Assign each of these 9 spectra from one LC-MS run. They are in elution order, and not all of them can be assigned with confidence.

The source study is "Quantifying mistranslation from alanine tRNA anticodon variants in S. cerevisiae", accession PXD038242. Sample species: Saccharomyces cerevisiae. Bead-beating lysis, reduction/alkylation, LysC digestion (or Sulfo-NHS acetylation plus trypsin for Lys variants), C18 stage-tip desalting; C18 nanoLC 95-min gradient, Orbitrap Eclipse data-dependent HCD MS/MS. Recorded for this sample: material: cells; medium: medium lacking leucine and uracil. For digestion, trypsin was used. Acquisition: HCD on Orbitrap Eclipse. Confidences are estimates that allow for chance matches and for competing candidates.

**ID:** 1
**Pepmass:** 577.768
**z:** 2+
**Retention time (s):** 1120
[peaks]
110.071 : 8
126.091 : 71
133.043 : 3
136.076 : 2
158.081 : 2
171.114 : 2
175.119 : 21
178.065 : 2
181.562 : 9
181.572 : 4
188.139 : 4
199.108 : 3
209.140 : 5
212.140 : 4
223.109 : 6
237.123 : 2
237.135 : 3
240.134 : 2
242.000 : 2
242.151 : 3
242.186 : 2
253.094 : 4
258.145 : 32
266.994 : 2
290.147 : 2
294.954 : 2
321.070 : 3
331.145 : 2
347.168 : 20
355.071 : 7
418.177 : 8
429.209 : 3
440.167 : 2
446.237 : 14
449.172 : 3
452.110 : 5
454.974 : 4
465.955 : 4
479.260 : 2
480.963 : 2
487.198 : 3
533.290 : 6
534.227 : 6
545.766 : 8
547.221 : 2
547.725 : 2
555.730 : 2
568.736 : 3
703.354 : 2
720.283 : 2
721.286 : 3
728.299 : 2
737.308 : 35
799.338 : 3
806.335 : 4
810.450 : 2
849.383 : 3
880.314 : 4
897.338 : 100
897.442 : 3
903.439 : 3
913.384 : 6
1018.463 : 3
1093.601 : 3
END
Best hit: AK(ac)NAGM(ox)YGER - 0.25
Explained peaks:
  126.091 immonium K(ac)-17
  175.119 y1
  545.766 precursor-64^2+
  913.384 y8
  799.338 y7
  242.151 b2
  849.383 y8-64
  136.076 immonium Y
  728.299 y6

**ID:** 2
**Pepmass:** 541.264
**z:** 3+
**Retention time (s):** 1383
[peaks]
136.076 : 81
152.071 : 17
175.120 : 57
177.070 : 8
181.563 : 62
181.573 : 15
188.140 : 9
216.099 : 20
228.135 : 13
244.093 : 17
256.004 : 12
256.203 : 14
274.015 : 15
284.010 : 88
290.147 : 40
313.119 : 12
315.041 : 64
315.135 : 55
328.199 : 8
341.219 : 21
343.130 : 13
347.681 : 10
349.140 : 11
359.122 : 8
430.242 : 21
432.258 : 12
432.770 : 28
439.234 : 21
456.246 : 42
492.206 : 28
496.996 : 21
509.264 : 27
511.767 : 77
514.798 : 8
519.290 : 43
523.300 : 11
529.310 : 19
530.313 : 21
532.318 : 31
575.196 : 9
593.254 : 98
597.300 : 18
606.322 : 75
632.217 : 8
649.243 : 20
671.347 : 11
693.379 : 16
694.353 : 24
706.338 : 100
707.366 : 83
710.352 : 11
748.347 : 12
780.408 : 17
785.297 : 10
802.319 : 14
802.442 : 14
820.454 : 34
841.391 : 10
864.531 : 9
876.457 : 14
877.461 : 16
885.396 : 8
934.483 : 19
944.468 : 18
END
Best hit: NEDSEGK(ac)LTSSSK(ac)R - 0.90
Modifications: acetylation on K7 and acetylation on K13
Protein match: BEM1-interacting protein 2 (BOI2, P39969)
Explained peaks:
  707.366 y6
  606.322 y5
  175.120 y1
  519.290 y4
  820.454 y7
  341.219 int(GK(ac)L)
  216.099 a2
  244.093 b2
  802.319 b7
  802.442 y7-18
  432.258 y3
  785.297 b7-17
  575.196 b5
  632.217 b6
  328.199 y2-17
  359.122 b3

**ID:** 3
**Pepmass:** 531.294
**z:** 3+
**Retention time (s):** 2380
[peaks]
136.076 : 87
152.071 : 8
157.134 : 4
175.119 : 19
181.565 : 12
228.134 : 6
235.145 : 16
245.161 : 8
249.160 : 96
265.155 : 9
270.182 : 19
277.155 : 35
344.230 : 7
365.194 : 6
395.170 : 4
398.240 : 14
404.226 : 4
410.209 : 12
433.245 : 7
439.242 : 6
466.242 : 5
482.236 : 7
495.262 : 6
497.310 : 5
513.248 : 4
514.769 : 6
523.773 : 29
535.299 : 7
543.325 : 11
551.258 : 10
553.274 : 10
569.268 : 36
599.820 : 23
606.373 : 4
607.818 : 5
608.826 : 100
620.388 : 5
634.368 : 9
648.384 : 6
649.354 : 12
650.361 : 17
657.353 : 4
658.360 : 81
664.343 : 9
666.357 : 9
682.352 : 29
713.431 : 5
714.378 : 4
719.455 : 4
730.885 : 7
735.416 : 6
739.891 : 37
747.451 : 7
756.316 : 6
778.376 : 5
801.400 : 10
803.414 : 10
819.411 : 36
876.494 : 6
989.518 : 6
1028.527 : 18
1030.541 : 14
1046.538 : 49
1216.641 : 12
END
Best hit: LYVK(succ)GKHLSYQR - 0.65; LYVKGK(succ)HLSYQR - 0.20
Explained peaks (first sequence):
  608.826 y9^2+
  249.160 a2
  136.076 immonium Y
  658.360 y10^2+
  739.891 y11^2+
  277.155 b2
  599.820 y9-18^2+
  175.119 y1
  1216.641 y9
  649.354 y10-18^2+
  803.414 y6
  553.274 y4
  666.357 y5
  730.885 y11-18^2+
  439.242 y10^3+
  466.242 y3

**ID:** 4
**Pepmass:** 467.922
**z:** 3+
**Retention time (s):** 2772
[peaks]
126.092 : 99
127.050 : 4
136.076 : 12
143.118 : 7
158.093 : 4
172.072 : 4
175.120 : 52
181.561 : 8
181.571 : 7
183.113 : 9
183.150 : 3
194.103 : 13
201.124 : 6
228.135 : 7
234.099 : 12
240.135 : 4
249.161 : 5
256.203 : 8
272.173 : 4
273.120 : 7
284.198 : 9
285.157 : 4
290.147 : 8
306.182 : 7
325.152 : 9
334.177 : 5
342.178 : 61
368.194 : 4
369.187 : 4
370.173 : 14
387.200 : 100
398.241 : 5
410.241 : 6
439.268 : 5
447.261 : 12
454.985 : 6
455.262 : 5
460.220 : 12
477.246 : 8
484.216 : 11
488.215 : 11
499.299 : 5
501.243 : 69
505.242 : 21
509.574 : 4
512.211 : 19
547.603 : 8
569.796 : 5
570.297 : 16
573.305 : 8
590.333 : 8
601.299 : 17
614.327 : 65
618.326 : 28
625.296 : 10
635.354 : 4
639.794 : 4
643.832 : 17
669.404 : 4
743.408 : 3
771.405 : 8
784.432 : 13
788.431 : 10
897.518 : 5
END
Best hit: GNK(ac)YLK(ac)LNPDR - 0.90
Modifications: acetylation on K3 and acetylation on K6
Protein match: Homocitrate dehydratase, mitochondrial (ACO2, P39533)
Explained peaks:
  387.200 y3
  126.092 immonium K(ac)-17
  501.243 y4
  614.327 y5
  342.178 b3
  175.120 y1
  618.326 b5
  505.242 b4
  601.299 b5-17
  370.173 y3-17
  194.103 y3^2+
  784.432 y6
  136.076 immonium Y
  447.261 int(K(ac)YL)
  488.215 b4-17
  484.216 y4-17
  788.431 b6
  325.152 b3-17
  284.198 int(LK(ac))
  256.203 int(LK(ac)-28)
  290.147 y2
  477.246 a4
  590.333 a5
  771.405 b6-17
  228.135 int(LN)
  306.182 int(K(ac)Y-28)
  143.118 immonium K(ac)
  273.120 y2-17
  334.177 int(K(ac)Y)
  398.241 int(K(ac)LN)
  897.518 y7
  285.157 int(NK(ac))
  172.072 b2
  158.093 y1-17
  369.187 y3-18

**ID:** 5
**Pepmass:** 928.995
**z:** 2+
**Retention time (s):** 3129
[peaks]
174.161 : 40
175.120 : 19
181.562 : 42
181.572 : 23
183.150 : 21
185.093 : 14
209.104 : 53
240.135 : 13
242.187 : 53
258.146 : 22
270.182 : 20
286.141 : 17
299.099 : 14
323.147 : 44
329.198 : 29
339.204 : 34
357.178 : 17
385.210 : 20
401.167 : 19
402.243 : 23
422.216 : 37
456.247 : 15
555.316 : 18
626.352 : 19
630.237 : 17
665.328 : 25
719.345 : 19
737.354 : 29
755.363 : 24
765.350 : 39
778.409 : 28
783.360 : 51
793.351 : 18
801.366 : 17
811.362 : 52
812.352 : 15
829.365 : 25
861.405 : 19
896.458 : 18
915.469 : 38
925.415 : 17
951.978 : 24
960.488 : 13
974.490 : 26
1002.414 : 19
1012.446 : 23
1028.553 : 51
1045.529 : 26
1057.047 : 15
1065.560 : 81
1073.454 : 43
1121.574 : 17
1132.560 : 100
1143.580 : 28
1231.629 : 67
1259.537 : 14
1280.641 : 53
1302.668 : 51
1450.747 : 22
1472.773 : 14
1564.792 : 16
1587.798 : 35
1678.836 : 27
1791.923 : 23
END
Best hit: K(ac)VDK(ac)AVSALQESDNLR - 0.90
Modifications: acetylation on K1 and acetylation on K4
Protein match: Protein BNI1 (BNI1, P41832)
Explained peaks:
  1132.560 y10
  1231.629 y11
  242.187 a2
  1302.668 y12
  1587.798 y14
  974.490 y8
  1045.529 y9
  402.243 y3
  258.146 int(AVS)
  385.210 b3
  270.182 b2
  626.352 b5
  861.405 y7
  175.120 y1
  555.316 b4
  357.178 int(DK(ac)A)
  456.247 int(VDK(ac)A)
  1472.773 y13
  240.135 int(AVS-18)

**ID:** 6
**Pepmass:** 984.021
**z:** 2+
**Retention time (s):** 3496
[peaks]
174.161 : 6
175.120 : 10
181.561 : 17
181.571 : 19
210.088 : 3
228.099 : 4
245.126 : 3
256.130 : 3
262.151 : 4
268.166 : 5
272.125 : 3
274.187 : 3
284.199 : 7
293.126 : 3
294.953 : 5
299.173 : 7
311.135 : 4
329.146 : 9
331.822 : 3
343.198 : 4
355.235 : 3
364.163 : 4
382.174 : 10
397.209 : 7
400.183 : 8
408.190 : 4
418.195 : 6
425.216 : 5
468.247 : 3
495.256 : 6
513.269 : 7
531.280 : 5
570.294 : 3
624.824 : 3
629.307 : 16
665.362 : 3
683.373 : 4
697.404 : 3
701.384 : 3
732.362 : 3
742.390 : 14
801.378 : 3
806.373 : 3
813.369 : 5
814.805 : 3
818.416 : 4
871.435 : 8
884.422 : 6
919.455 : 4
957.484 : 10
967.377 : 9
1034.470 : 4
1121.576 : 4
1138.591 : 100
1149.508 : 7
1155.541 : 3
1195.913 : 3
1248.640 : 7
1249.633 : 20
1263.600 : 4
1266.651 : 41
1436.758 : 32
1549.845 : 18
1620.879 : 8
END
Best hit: GSTTALK(ac)QPK(ac)EIGFYSR - 0.90
Modifications: acetylation on K7 and acetylation on K10
Protein match: Decapping nuclease RAI1 (RAI1, P53063)
Explained peaks:
  1138.591 y9
  1266.651 y10
  1436.758 y11
  1249.633 y10-17
  1549.845 y12
  629.307 y5
  742.390 y6
  175.120 y1
  329.146 b4-18
  400.183 b5-18
  1620.879 y13
  871.435 y7
  513.269 b6-18
  299.173 int(K(ac)Q)
  1248.640 y10-18
  397.209 int(PK(ac)E)
  284.199 int(LK(ac))
  418.195 b5
  268.166 int(PK(ac))
  531.280 b6
  425.216 y3
  262.151 y2
  408.190 y3-17
  1121.576 y9-17
  228.099 b3-18
  683.373 b7-18
  701.384 b7
  355.235 int(ALK(ac))
  624.824 y10-18^2+
  245.126 y2-17

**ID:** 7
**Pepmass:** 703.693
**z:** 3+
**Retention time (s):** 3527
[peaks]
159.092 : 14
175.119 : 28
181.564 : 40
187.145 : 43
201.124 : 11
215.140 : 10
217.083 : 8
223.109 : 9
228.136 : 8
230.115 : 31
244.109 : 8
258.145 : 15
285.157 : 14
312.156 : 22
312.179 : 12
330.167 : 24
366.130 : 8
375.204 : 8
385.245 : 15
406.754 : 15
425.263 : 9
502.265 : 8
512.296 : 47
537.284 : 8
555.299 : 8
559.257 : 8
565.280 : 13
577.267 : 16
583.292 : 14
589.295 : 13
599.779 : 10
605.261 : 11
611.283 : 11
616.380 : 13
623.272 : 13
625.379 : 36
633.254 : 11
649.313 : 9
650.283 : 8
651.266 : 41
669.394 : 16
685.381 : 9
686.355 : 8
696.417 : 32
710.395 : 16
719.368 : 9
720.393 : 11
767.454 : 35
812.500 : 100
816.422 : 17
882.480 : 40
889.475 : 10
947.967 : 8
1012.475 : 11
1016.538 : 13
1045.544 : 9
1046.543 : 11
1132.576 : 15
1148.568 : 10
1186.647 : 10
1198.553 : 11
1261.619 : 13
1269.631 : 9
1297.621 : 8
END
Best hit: TLK(succ)NKYESYDAALSLHR - 0.55; TLKNK(succ)YESYDAALSLHR - 0.35
Protein match: Fatty acid synthase subunit alpha (FAS2, P19097)
Explained peaks (first sequence):
  512.296 y4
  187.145 a2
  882.480 y8
  625.379 y5
  767.454 y7
  696.417 y6
  175.119 y1
  385.245 int(ALSL)
  1132.576 y10
  1261.619 y11
  312.179 y2
  1046.543 y9 M+1
  215.140 b2
  425.263 y3
  1045.544 y9
  947.967 y15^2+
  366.130 int(SYD)

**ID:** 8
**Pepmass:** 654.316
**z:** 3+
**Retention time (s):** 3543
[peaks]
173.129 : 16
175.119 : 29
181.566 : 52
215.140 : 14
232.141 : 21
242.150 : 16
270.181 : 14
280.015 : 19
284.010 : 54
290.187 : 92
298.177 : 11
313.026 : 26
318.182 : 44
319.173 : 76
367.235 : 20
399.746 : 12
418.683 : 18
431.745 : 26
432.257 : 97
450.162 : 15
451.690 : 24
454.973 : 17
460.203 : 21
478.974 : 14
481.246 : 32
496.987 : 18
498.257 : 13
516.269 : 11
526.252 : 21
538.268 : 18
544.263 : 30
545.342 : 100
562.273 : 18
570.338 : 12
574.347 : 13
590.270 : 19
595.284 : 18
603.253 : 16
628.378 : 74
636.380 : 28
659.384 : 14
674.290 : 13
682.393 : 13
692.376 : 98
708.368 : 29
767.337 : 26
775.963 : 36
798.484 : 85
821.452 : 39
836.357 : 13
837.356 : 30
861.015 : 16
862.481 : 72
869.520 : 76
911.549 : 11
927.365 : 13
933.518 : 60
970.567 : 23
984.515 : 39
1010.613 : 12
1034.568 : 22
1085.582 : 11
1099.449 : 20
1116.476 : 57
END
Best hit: K(ac)FYGDNC(cam)TAK(ac)M(ox)ILSGR - 0.90
Modifications: acetylation on K1, carbamidomethylation on C7, acetylation on K10 and oxidation on M11
Protein match: LAS seventeen-binding protein 3 (LSB3, P43603)
Explained peaks:
  545.342 y5
  692.376 y6
  432.257 y4
  290.187 a2
  798.484 y7-64
  319.173 y3
  869.520 y8-64
  628.378 y6-64
  862.481 y7
  933.518 y8
  318.182 b2
  481.246 b3
  175.119 y1
  767.337 b6
  431.745 y7^2+
  970.567 y9-64
  1034.568 y9
  232.141 y2
  1099.449 b9
  538.268 b4
  242.150 int(AK(ac))
  450.162 int(YGDN)
  927.365 b7
  399.746 y7-64^2+

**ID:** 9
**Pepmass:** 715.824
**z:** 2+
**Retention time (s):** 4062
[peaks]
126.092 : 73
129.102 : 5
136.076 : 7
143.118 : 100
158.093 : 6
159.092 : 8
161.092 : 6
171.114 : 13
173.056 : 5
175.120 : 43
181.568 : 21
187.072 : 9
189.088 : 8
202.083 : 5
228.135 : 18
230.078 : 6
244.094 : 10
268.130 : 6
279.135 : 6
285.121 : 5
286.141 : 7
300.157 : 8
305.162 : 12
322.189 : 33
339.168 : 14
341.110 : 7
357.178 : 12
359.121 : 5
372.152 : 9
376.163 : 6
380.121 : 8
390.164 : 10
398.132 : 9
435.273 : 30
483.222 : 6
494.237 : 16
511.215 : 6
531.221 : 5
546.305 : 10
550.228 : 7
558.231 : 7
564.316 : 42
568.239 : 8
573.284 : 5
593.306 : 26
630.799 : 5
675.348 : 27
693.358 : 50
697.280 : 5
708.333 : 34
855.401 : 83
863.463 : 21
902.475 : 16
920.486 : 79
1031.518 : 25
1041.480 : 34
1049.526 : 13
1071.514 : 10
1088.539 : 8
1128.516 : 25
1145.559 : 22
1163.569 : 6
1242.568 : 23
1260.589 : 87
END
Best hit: STNSWFDVTW(diox)R - 0.90
Modifications: dioxidation on W10
Protein match: Fatty acid synthase subunit beta (FAS1, P07149)
Explained peaks:
  855.401 y6
  175.120 y1
  1041.480 y7
  708.333 y5
  593.306 y4
  1128.516 y8
  1242.568 y9
  494.237 y3
  390.164 b4
  372.152 b4-18
  189.088 b2
  159.092 immonium W
  558.231 b5-18
  158.093 y1-17
  161.092 a2
  376.163 y2-17
  285.121 b3-18